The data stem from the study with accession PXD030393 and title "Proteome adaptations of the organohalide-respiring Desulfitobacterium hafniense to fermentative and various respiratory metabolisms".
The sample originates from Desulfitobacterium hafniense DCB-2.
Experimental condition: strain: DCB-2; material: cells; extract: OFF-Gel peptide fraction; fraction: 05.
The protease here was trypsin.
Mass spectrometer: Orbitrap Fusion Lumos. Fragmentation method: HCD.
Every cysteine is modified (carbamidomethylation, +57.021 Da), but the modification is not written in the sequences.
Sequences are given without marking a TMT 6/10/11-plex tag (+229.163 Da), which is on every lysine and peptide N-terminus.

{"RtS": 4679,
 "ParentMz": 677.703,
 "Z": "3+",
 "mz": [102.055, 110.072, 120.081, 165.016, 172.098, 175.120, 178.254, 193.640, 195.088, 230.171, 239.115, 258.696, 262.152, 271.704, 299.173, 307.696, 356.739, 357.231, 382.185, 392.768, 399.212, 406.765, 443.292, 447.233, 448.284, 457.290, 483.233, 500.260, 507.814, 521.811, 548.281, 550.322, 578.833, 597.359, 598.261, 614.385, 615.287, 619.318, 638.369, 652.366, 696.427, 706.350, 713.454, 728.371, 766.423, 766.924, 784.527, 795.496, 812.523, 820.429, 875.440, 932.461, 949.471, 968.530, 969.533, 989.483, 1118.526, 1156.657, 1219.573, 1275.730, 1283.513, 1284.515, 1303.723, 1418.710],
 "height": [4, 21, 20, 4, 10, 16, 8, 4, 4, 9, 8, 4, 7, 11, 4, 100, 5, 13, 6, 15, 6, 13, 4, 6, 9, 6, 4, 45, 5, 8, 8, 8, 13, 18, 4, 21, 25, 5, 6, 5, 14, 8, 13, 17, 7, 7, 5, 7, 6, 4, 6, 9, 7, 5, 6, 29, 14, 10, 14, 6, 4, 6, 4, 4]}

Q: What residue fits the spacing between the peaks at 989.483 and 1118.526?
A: The spacing of 129.043 matches glutamate (E), whose residue mass is 129.043.

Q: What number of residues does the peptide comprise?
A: The peptide has 16 residues.

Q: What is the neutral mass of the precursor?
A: First m/z − 1.00728, then × 3: 2030.087 Da.

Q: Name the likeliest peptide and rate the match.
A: RLDVVTEGGFIDTHSR
Certainty: secure, 99%

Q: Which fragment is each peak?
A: 102.055 -> E immonium; 110.072 -> H immonium; 120.081 -> F immonium; 175.120 -> y1; 193.640 -> b1^2; 230.171 -> intact tag; 239.115 -> internal TH; 262.152 -> y2; 307.696 -> b3^2; 357.231 -> b4^2; 382.185 -> y3-17; 399.212 -> y3; 406.765 -> b5^2; 448.284 -> b6-18^2; 457.290 -> b6^2; 483.233 -> y4-17; 500.260 -> y4; 521.811 -> b7^2; 550.322 -> b8^2; 578.833 -> b9^2; 597.359 -> b3-17; 598.261 -> y5-17; 614.385 -> b3; 615.287 -> y5; 652.366 -> b10^2; 696.427 -> b4-17; 713.454 -> b4; 728.371 -> y6; 766.423 -> b12^2; 766.924 -> b12^2 isotope; 784.527 -> a5; 795.496 -> b5-17; 812.523 -> b5; 875.440 -> y7; 932.461 -> y8; 989.483 -> y9; 1118.526 -> y10; 1156.657 -> b9; 1219.573 -> y11; 1275.730 -> a10; 1303.723 -> b10

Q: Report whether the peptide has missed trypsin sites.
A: Yes, 1: after R1.

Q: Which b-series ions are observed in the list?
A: b1, b3, b4, b5, b6, b7, b8, b9, b10 and b12.

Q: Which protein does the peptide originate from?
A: Uncharacterized protein (Dhaf_2900, B8FYK0), residues 126 to 141.

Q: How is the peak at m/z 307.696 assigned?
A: Assignment for m/z 307.696: b3^2, i.e. the first 3 residues (RLD), charge 2+.